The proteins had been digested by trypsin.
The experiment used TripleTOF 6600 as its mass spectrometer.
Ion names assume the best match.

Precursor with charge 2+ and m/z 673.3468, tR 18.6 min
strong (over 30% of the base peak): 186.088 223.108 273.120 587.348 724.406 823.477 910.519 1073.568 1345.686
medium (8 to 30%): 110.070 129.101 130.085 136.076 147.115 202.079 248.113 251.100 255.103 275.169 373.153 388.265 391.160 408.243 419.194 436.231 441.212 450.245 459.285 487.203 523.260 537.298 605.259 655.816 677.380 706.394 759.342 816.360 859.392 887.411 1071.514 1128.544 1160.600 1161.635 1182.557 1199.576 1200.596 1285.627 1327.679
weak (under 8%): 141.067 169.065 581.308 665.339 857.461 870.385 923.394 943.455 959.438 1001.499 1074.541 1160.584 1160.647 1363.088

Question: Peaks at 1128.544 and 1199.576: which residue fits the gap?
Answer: The gap is 71.032, which matches alanine (A), residue mass 71.037.

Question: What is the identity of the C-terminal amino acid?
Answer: It is lysine (K).

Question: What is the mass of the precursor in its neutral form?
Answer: 1344.679 Da; that is (m/z − 1.00728) times 2.

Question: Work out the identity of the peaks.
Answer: 724.406: y_8, 1345.686: prec, 587.348: y_7, 186.088: b_2, 910.519: y_10, 823.477: y_9, 223.108: internal SY-CO, 273.120: b_3, 1073.568: y_11, 275.169: y_3, 147.115: y_1, 459.285: y_5, 110.070: immonium H, 130.085: y_1-NH3, 887.411: b_9, 1160.600: y_12, 759.342: b_7, 816.360: b_8, 1128.544: b_12, 1071.514: b_11, 129.101: y_1-H2O, 136.076: immonium Y, 251.100: internal SY, 537.298: y_11 2+, 605.259: b_6-NH3, 1182.557: b_13-NH3, 1199.576: b_13, 870.385: b_9-NH3

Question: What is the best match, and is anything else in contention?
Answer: ANSYSVHGAALGAK, 99%

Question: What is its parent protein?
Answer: transketolase (LOC101511760, A0A3Q7YF59), residues 332 to 345; the same sequence is also encoded elsewhere (other genes: 1).

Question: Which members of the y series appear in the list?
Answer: y1, y3, y5, y7, y8, y9, y10, y11 and y12.